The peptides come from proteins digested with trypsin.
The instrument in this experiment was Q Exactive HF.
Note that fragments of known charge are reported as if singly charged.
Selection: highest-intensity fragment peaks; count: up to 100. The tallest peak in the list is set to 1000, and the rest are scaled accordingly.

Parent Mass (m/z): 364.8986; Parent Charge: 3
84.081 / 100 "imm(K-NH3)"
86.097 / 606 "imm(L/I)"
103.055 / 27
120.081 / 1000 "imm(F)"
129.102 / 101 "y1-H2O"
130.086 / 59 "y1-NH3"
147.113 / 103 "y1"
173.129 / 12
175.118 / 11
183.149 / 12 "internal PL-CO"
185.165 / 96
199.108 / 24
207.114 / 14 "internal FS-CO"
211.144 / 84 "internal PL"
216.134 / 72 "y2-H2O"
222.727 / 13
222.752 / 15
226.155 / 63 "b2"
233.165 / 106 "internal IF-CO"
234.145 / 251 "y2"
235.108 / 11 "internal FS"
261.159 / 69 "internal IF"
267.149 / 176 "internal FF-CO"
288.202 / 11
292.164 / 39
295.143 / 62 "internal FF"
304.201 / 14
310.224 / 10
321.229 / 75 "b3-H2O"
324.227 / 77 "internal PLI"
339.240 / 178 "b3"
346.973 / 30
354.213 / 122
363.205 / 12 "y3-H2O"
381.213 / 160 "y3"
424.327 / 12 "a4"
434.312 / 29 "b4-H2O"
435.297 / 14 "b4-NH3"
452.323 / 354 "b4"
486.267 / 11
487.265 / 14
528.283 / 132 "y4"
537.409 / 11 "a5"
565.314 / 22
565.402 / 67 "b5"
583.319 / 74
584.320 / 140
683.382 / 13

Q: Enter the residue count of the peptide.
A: Residues: 9.

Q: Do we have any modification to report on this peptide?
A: No.

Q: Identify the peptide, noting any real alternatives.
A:
#1 KPLIIFFSK (prob. 99%)

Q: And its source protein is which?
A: 2-oxoglutarate dehydrogenase, mitochondrial (VDGE_10018, A0A444RYP0), residues 867 to 875 (shared; other genes: 1).